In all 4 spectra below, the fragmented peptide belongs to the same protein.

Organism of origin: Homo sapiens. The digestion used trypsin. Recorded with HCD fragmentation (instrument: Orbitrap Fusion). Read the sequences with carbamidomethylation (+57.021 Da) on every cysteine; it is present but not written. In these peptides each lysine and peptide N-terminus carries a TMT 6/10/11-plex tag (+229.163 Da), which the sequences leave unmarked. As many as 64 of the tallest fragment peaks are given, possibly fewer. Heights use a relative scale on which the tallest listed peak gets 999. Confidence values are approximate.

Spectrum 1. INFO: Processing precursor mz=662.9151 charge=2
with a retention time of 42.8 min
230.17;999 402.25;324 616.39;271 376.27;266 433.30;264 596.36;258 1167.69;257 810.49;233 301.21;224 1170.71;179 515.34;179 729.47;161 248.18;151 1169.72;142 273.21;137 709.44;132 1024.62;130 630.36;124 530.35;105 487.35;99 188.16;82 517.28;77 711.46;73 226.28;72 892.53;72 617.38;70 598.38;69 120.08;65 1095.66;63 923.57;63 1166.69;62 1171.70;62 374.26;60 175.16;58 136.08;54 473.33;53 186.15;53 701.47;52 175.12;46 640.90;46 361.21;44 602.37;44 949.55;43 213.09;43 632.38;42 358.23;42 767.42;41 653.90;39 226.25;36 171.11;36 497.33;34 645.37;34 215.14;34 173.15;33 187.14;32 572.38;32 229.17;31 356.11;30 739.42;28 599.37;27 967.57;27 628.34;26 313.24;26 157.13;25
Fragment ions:
ion	m/z
y1 +K	376.27
y2 +G	433.30
y3 +Y	596.36
y4 +L	709.44
y5 +T	810.49
y6 +I	923.57
y7 +T	1024.62
b1 +A	301.21
b2 +T	402.25
b3 +I	515.34
b4 +T	616.39
b5 +L	729.47
b6 +Y	892.53
b7 +G	949.55
b3-H2O	497.33
b4-H2O	598.38
b5-H2O	711.46
a1	273.21
a2	374.26
a3	487.35
a5	701.47
internal-TI-CO	187.14
internal-TI	215.14
imm(Y)	136.08
cleaved tag	230.17
Peptide call: ATITLYGK
Match confidence: very high, 99%
Runners-up: none close

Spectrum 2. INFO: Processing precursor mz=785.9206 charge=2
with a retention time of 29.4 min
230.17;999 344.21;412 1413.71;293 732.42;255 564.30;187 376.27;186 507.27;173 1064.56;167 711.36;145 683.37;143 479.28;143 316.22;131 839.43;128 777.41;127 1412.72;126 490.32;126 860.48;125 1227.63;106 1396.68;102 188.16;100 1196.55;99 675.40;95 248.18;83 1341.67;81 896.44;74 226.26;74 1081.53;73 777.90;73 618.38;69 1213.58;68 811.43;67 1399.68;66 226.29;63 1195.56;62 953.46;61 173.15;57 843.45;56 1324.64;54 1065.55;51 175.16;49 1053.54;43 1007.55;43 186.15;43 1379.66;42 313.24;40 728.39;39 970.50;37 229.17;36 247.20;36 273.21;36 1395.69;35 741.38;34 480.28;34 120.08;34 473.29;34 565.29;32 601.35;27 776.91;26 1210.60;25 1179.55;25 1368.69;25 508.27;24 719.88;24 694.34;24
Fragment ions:
ion	m/z
y1 +K	376.27
y2 +N	490.32
y3 +Q	618.38
y4 +G	675.40
y5 +G	732.42
y6 +Q	860.48
y7 +F	1007.55
y8 +G	1064.56
y9 +Y	1227.63
b1 +N	344.21
b2 +Y	507.27
b3 +G	564.30
b4 +F	711.36
b5 +Q	839.43
b6 +G	896.44
b7 +G	953.46
b8 +Q	1081.53
b9 +N	1195.56
y2-NH3	473.29
y3-NH3	601.35
y6-NH3	843.45
y9-NH3	1210.60
b4-NH3	694.34
a1	316.22
a2	479.28
a4	683.37
a5	811.43
prec-H2O(2+)	776.91
prec-NH3(2+)	777.41
imm(F)	120.08
cleaved tag	230.17
Peptide call: NYGFQGGQNK
Match confidence: very high, 99%
Runners-up: none close

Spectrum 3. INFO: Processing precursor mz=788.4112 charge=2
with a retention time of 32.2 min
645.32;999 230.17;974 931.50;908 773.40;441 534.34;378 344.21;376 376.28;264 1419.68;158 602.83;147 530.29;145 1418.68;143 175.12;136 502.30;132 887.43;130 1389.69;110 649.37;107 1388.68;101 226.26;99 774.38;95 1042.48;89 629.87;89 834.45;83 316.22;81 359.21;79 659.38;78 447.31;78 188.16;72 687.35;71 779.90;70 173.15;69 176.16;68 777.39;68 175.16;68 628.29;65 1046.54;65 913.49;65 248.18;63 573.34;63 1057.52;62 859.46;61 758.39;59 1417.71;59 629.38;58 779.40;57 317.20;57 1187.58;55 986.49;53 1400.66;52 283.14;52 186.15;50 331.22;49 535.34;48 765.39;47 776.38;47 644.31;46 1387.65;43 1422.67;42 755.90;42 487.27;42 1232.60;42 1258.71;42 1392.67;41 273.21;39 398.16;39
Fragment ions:
ion	m/z
y1 +K	376.28
y2 +A	447.31
y3 +S	534.34
y4 +D	649.37
y6 +GQ	834.45
y7 +P	931.50
y8 +D	1046.54
y9 +W	1232.60
b1 +N	344.21
b2 +W	530.29
b3 +D	645.32
b7	1042.48
y7-H2O	913.49
b3-NH3	628.29
a1	316.22
a2	502.30
prec-H2O(2+)	779.40
prec-NH3(2+)	779.90
internal-PGQ	283.14
cleaved tag	230.17
Peptide call: NWDPGQDSAK
Match confidence: very high, 99%
Runners-up: none close

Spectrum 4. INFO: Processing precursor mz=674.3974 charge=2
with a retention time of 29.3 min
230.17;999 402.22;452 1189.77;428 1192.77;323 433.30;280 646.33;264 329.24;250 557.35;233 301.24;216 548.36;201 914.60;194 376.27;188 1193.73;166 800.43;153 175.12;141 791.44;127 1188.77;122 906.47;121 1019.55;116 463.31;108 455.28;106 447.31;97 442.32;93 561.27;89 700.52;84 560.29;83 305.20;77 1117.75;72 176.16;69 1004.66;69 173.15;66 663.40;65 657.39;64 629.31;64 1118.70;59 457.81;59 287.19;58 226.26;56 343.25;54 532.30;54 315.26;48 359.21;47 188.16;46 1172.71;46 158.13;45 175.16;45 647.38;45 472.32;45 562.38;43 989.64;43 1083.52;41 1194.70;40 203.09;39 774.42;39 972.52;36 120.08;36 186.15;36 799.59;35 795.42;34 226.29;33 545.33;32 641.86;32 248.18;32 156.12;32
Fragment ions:
ion	m/z
y1 +K	376.27
y2 +A	447.31
y3 +T	548.36
y5 +QD	791.44
y6 +D	906.47
y7 +I	1019.55
b1 +V	329.24
b2 +I	442.32
b3 +D	557.35
b5 +QD	800.43
b7 +TA	972.52
y5-NH3	774.42
a1	301.24
cleaved tag	230.17
Peptide call: VIDQDTAK
Match confidence: very high, 99%
Runners-up: none close

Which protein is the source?
Cell surface hyaluronidase CEMIP2 (CEMIP2, Q9UHN6).

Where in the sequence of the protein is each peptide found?
NWDPGQDSAK (122-131), ATITLYGK (200-207), VIDQDTAK (271-278), NYGFQGGQNK (837-846).

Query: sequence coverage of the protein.
3% of the sequence (36 out of 1383 residues).